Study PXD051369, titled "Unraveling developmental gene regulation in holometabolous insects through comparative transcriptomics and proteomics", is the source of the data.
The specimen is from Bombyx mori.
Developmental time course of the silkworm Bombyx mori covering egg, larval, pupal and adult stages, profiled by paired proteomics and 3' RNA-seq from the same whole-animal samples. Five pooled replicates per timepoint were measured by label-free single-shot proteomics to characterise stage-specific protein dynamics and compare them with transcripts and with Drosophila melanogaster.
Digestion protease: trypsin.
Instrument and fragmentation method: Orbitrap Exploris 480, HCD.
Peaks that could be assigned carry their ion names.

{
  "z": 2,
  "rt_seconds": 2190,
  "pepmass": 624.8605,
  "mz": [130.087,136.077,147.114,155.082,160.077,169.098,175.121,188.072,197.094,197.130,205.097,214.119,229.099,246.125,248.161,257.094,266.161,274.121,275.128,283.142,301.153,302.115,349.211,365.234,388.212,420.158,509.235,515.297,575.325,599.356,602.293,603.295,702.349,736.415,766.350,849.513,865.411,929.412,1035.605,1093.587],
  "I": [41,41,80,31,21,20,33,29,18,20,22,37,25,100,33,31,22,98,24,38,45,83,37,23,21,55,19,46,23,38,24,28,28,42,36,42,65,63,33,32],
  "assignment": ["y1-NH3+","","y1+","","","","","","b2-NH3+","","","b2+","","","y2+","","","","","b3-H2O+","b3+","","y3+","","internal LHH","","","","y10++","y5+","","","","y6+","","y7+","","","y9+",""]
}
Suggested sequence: VNSVLHHITTK
Reliability: firm, 99%
Mass error: +6.3 ppm; Share of listed intensity explained: 34%; Bonds covered: 9 of 10; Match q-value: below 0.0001